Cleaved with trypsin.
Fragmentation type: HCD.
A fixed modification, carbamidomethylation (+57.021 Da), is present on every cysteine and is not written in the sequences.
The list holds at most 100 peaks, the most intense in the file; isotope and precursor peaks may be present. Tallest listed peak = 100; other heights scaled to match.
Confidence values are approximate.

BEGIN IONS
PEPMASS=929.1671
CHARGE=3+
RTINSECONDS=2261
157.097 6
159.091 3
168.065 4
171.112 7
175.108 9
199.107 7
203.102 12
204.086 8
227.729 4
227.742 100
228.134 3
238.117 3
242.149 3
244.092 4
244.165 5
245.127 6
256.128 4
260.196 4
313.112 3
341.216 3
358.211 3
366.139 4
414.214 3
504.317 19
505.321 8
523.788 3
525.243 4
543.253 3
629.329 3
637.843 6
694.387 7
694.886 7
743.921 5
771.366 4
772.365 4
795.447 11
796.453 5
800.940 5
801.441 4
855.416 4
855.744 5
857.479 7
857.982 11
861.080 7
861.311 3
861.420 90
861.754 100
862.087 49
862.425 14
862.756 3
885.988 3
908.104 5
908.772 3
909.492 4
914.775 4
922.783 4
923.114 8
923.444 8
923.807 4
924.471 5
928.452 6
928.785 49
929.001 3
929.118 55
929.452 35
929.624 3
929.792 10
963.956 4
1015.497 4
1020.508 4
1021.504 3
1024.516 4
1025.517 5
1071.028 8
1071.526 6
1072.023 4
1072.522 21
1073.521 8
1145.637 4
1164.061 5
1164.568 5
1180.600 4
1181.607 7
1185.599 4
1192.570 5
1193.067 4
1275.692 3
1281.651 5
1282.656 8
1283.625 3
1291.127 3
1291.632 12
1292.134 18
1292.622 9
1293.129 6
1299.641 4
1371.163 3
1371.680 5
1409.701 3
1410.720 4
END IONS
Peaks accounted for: 244.165 y2 +PK, 358.211 y3 +N, 629.329 y6 +VDG, 1015.497 y10, 1072.522 y11 +G, 1185.599 y12 +I, 1299.641 y13 +N, 341.216 b3 +VLQ, 523.788 b9++, 1145.637 b10 +V, 637.843 b11++ +E, 694.387 b12++ +L, 743.921 b13++ +V, 800.940 b14++ +N, 857.479 b15++ +I, 885.988 b16++ +G, 1281.651 y13-H2O, 694.886 b12++ iso1, 801.441 b14++ iso1, 857.982 b15++ iso1, 1073.521 y11 iso1, 1282.656 y13-H2O iso1
Peptide: VLQVLHQNNVELVNIGGTDIVDGNPK [very strong, 99%]
Modifications: none
Backbone bonds with an ion: 12 of 25
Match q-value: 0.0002
Precursor neutral mass: 2784.479 Da
Order not fixed by the main ion series: V1-Q3, V4-N9, G17-I20, V21-G23, P25-K26